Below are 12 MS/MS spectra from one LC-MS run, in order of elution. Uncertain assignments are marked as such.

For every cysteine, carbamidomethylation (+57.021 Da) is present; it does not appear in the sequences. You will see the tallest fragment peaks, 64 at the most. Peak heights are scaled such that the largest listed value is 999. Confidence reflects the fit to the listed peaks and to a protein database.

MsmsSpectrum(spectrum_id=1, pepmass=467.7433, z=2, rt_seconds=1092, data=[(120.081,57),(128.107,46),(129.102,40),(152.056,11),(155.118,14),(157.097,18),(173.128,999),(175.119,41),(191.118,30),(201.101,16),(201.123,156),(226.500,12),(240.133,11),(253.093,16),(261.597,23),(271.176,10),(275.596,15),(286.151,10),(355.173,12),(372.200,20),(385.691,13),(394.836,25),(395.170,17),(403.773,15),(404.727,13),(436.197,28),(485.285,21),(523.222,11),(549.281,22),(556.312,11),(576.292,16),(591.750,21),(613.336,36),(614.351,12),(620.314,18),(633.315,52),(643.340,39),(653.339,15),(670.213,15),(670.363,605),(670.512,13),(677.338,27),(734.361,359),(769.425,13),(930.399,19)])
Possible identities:
1) TVGGAINM[Oxidation]R	fairly high, 95%
Mods: oxidation on M8; Calculated monoisotopic mass: 933.4702 Da; Explained intensity: 80%
Ions assigned:
173.128	a2+
670.363	y7-CH4SO+
734.361	y7+
201.123	b2+
175.119	y1+
129.102	int. VG-CO
613.336	b7+
436.197	y3+
677.338	y6+
549.281	y4+
485.285	y4-CH4SO+
372.200	y3-CH4SO+
620.314	y5+
157.097	int. VG
240.133	b3-H2O+

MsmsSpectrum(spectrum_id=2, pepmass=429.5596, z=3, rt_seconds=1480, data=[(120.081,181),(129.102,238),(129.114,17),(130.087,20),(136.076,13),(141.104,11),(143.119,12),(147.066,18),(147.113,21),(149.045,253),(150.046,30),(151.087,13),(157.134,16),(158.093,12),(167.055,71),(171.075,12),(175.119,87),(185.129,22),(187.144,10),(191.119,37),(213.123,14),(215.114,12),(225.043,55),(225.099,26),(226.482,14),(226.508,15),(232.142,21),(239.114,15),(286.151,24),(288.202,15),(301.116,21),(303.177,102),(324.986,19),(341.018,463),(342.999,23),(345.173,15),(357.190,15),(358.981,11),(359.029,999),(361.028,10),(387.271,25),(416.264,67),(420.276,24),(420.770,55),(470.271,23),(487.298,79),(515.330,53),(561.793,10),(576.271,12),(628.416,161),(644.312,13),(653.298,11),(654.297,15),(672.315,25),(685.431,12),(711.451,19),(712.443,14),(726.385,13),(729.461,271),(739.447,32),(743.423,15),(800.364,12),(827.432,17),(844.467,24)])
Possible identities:
1) FASHTGAQAIAGR	high, 98%
Mods: none; Calculated monoisotopic mass: 1285.6527 Da; Explained intensity: 20%
Ions assigned:
120.081	imm F
303.177	y3+
175.119	y1+
487.298	y5+
416.264	y4+
191.119	a2+
672.315	b7+
286.151	y3-NH3+
844.467	y9+
470.271	y5-NH3+
232.142	y2+
827.432	y9-NH3+
129.114	imm R
743.423	y8+
654.297	b7-H2O+
726.385	y8-NH3+
158.093	y1-NH3+
215.114	y2-NH3+
800.364	b8+
561.793	y12-NH3++

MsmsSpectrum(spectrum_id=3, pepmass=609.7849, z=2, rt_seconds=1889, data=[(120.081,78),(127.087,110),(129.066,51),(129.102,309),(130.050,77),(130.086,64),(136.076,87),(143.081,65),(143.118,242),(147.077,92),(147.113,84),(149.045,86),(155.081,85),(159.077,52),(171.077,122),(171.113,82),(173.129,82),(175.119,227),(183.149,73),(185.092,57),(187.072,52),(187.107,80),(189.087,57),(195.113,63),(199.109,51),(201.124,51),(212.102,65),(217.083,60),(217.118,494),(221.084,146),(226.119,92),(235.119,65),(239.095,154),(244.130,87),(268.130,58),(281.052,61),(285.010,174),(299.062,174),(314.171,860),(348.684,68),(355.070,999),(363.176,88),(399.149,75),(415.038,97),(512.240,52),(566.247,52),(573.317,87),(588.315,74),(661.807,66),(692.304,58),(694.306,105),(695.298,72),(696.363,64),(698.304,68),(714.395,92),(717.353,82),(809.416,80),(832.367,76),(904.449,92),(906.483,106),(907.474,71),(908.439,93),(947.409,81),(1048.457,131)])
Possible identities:
1) GITDDEENAVR	fairly high, 90%
Mods: none; Calculated monoisotopic mass: 1217.5524 Da; Explained intensity: 12%
Ions assigned:
143.118	a2+
175.119	y1+
1048.457	y9+
717.353	y6+
171.113	b2+
947.409	y8+
588.315	y5+

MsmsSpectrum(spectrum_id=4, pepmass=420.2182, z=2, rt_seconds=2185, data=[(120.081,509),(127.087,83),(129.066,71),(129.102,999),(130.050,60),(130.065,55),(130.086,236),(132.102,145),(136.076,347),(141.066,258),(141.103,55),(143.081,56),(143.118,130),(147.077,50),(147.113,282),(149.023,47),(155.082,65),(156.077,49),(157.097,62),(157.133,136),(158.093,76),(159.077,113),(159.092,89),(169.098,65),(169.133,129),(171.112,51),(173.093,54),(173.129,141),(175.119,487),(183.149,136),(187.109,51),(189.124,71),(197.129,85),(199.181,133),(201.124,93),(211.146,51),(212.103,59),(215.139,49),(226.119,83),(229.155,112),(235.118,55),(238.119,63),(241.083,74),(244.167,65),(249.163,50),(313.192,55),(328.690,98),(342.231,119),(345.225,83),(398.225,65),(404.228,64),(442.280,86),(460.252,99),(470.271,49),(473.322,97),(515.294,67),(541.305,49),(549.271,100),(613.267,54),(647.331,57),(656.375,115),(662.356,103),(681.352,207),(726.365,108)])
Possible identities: not identified

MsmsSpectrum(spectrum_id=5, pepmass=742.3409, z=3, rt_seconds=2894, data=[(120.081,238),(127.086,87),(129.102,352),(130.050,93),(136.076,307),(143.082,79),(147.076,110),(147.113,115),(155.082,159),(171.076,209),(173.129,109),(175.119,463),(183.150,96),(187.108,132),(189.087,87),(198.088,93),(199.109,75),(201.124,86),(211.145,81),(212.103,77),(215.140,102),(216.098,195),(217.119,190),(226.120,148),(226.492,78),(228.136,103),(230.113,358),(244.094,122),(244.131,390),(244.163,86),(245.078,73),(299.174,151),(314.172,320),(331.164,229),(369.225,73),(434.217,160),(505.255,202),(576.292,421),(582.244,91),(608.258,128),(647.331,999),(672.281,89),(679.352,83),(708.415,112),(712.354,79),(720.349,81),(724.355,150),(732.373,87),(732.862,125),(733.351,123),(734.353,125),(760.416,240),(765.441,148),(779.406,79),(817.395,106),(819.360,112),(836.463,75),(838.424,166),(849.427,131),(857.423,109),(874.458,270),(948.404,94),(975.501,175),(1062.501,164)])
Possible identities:
1) TQSHM[Oxidation]AFENTSTNIAAAQMR	high, 99%
Mods: oxidation on M5; Calculated monoisotopic mass: 2224.0001 Da; Explained intensity: 50%; From protein: UTP--glucose-1-phosphate uridylyltransferase (UGP1, A0ABP0BRR5)
Ions assigned:
647.331	y6+
175.119	y1+
576.292	y5+
230.113	b2+
874.458	y8+
760.416	y7+
120.081	imm F
171.076	int. TS-H2O
505.255	y4+
216.098	int. QS
975.501	y9+
1062.501	y19++
434.217	y3+
299.174	int. NIA
244.094	int. EN
819.360	b7+
857.423	y8-NH3+
228.136	int. NI
948.404	b8+
198.088	int. QS-H2O
582.244	b10++
672.281	b6+
189.087	int. TS
143.082	int. AA
212.103	b2-H2O+

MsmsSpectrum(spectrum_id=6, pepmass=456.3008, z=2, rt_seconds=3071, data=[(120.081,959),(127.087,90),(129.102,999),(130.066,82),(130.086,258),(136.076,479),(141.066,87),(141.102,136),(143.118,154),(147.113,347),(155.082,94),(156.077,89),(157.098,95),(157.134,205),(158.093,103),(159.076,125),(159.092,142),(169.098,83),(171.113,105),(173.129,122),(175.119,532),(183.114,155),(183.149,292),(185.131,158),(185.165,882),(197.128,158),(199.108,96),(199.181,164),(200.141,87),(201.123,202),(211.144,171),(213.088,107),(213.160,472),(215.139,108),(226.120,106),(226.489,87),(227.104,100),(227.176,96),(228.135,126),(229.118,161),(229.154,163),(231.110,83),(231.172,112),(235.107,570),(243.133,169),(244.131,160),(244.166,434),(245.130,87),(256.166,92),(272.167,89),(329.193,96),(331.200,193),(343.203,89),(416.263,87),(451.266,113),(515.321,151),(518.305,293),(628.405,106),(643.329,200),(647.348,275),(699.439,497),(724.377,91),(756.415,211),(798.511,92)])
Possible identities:
1) GILLALSPK	fairly high, 85%
Mods: none; Calculated monoisotopic mass: 910.5852 Da; Explained intensity: 20%; From protein: tRNA(Phe) (4-demethylwyosine(37)-C(7)) aminocarboxypropyltransferase (TRM12, A0ABP0D2N1)
Ions assigned:
129.102	y1-H2O+
244.166	y2+
147.113	y1+
130.086	y1-NH3+
331.200	y3+
143.118	a2+
515.321	y5+
628.405	y6+
171.113	b2+

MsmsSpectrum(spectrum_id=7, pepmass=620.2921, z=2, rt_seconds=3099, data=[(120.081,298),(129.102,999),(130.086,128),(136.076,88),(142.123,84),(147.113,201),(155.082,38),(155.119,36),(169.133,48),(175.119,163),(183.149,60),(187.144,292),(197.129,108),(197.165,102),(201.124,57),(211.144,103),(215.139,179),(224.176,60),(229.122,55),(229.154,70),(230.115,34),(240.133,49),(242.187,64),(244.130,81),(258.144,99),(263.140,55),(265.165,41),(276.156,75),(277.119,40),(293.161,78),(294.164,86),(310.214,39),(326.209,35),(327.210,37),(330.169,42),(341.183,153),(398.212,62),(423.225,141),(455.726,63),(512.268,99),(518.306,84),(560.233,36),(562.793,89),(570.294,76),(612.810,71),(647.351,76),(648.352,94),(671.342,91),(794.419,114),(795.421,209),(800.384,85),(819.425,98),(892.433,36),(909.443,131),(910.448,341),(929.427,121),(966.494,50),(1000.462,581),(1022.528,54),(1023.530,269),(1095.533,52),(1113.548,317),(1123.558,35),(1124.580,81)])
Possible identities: not identified

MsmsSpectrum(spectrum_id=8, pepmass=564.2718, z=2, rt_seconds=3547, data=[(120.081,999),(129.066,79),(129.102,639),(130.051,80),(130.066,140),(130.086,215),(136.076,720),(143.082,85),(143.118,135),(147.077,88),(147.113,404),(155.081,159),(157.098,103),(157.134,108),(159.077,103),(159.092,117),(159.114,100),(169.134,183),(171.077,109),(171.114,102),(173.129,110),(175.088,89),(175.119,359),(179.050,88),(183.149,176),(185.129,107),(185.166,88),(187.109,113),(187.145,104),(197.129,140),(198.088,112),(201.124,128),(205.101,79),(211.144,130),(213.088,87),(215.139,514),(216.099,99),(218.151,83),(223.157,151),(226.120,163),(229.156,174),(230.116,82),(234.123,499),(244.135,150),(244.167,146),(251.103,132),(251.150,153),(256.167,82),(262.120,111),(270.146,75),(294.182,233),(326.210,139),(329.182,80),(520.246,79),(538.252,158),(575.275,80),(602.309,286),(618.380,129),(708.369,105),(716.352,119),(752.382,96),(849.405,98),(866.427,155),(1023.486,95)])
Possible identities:
1) NFNTIEDFK	fairly high, 85%
Mods: none; Calculated monoisotopic mass: 1126.5295 Da; Explained intensity: 34%
Ions assigned:
120.081	imm F
129.102	y1-H2O+
234.123	a2+
147.113	y1+
294.182	y2+
130.086	y1-NH3+
538.252	y4+
866.427	y7+
262.120	b2+
849.405	y7-NH3+
752.382	y6+
329.182	int. NTI
520.246	y4-H2O+

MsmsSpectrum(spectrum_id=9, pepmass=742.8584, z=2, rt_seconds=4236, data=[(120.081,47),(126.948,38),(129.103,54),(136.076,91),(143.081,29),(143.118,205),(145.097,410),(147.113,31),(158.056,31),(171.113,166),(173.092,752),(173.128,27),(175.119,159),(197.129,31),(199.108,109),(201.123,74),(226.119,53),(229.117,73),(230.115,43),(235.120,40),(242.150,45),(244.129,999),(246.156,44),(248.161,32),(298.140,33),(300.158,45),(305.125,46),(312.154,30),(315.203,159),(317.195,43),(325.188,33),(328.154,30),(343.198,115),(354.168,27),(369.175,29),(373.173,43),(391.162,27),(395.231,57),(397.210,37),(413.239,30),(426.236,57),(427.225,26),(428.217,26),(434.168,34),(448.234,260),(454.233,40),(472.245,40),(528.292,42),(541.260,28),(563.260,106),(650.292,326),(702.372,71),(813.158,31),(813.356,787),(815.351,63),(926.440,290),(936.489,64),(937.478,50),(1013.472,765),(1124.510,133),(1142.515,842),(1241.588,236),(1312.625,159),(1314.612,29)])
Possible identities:
1) TAAVEALYSDM[Oxidation]AAR	fairly high, 90%
Mods: oxidation on M11; Calculated monoisotopic mass: 1483.6977 Da; Explained intensity: 65%
Ions assigned:
244.129	b3+
1142.515	y10+
1013.472	y9+
173.092	b2+
145.097	a2+
1241.588	y11+
143.118	int. AV-CO
171.113	int. AV
1312.625	y12+
315.203	a4+
175.119	y1+
1124.510	y10-H2O+
343.198	b4+
136.076	imm Y
201.123	int. VE-CO
229.117	int. VE
226.119	b3-H2O+
242.150	int. AAV
300.158	int. AVE
246.156	y2+
317.195	y3+
472.245	b5+
454.233	b5-H2O+
325.188	b4-H2O+
413.239	int. VEAL
143.081	int. AA

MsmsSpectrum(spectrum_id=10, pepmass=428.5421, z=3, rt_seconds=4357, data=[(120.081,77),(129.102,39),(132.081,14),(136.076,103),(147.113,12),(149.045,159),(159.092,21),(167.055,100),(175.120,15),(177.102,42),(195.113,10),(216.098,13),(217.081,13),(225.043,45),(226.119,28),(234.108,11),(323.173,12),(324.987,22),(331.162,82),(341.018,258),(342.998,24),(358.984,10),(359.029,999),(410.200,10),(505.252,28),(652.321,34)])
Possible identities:
1) YGWYEYFKK	very low, 25%
Ions assigned:
136.076	imm Y
120.081	imm F
129.102	y1-H2O+
159.092	imm W
147.113	y1+

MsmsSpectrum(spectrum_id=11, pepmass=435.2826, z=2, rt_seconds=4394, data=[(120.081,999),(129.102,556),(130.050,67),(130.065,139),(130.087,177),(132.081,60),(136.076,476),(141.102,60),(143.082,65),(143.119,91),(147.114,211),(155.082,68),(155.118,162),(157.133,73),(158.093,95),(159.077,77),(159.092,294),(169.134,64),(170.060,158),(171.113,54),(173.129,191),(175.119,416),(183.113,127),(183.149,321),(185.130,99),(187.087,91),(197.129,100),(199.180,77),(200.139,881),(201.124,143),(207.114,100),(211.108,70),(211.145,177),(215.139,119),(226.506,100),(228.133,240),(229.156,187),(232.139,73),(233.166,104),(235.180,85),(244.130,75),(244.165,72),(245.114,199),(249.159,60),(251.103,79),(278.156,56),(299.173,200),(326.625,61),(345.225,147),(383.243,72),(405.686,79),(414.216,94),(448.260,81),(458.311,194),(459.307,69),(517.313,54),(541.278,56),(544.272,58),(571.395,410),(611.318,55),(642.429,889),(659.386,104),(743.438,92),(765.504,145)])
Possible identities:
1) NLALLLGR	fairly high, 90%
Mods: none; Calculated monoisotopic mass: 868.5494 Da; Explained intensity: 33%
Ions assigned:
642.429	y6+
200.139	a2+
175.119	y1+
571.395	y5+
228.133	b2+
299.173	b3+
458.311	y4+
345.225	y3+
158.093	y1-NH3+
232.139	y2+
211.108	b2-NH3+

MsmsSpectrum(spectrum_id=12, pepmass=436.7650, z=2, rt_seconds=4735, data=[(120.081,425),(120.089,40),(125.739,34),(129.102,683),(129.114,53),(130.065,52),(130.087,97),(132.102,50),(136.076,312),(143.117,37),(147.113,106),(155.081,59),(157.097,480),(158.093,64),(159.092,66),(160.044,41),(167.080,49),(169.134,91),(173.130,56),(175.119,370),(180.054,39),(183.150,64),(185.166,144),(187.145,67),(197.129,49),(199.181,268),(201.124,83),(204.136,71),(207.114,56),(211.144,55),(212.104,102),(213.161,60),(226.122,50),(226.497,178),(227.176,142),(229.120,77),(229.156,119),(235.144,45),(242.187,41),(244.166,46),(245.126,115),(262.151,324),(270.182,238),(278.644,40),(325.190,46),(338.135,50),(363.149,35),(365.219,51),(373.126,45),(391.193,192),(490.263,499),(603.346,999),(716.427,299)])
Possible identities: not identified

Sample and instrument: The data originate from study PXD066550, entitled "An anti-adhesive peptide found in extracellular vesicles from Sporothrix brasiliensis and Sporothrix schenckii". Species of origin: Sporothrix sp. Proteins were cut into peptides with trypsin. Note that the data were acquired on Orbitrap Exploris 480 with HCD fragmentation.